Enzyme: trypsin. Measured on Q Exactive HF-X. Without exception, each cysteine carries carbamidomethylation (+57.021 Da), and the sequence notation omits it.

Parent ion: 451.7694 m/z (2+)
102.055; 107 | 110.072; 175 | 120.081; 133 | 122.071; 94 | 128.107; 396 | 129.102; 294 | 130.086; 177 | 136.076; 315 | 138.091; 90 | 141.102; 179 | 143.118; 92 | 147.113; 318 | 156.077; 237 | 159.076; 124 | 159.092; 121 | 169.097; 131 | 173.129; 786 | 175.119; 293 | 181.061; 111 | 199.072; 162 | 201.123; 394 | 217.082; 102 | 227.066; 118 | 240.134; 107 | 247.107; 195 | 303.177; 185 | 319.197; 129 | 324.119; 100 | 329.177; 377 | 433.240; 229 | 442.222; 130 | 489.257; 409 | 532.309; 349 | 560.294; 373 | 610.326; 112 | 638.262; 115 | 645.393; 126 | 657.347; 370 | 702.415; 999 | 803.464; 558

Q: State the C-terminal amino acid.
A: Lysine, written K.

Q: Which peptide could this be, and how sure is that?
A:
  VTGLVNTAK (secure)

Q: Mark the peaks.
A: y1-H2O = 129.102, y1-NH3 = 130.086, y1 = 147.113, internal-TG = 159.076, a2 = 173.129, b2 = 201.123, b3-H2O = 240.134, y3 = 319.197, y4 = 433.240, y5 = 532.309, y6 = 645.393, y7 = 702.415, y8 = 803.464

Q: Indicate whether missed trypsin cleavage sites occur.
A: No missed cleavages.